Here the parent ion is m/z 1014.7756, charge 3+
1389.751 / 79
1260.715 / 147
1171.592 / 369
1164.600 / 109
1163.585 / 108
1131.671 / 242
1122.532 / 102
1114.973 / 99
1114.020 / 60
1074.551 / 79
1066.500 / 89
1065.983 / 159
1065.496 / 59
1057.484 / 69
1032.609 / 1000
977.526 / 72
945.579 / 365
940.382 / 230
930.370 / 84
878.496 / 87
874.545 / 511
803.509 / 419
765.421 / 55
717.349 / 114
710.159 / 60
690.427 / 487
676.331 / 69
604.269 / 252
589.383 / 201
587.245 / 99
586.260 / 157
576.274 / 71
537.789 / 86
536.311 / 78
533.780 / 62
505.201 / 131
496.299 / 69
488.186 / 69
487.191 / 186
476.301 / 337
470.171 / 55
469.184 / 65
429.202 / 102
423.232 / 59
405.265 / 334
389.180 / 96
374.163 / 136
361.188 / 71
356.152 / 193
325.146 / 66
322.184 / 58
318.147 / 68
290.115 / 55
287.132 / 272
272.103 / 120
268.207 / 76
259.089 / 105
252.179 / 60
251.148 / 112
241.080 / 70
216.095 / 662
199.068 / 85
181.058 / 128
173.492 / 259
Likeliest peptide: SQASMVINS(ph)DT(ph)DDEEEVSAALTLAHLK(+8)
Probability correct: 99%
Modifications: phosphorylation on S9, phosphorylation on T11 and a heavy SILAC label on K27; Molecular formula: C113[13C]6H198N30[15N]2O54P2S; Calculated mass: 3041.3069 Da; Precursor mass error: -0.6 ppm; Backbone bonds with an ion: 18 of 26; From protein: Mediator of DNA damage checkpoint protein 1 (MDC1, Q14676); Location: 394-420; Organism: Homo sapiens; Precursor neutral mass: 3041.305 Da; Stretches of unproven order: S1-Q2, N8-E14, L26-K27
Interpreted peaks:
199.068 → b2-NH3
216.095 → b2
241.080 → int. EE-H2O
251.148 → int. HL
259.089 → int. EE
268.207 → y2
272.103 → int. ASM-H2O
287.132 → b3
290.115 → int. ASM
318.147 → int. SMV
322.184 → int. LAH
356.152 → b4-H2O
374.163 → b4
389.180 → int. ASMV
405.265 → y3
423.232 → int. TLAH
476.301 → y4
487.191 → b5-H2O
505.201 → b5
576.274 → a6
586.260 → b6-H2O
587.245 → b6-NH3
589.383 → y5
604.269 → b6
690.427 → y6
717.349 → b7
803.509 → y7
874.545 → y8
945.579 → y9
1032.609 → y10
1131.671 → y11
1260.715 → y12
1389.751 → y13

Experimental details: Material from Homo sapiens was analysed. The instrument used was Orbitrap Fusion.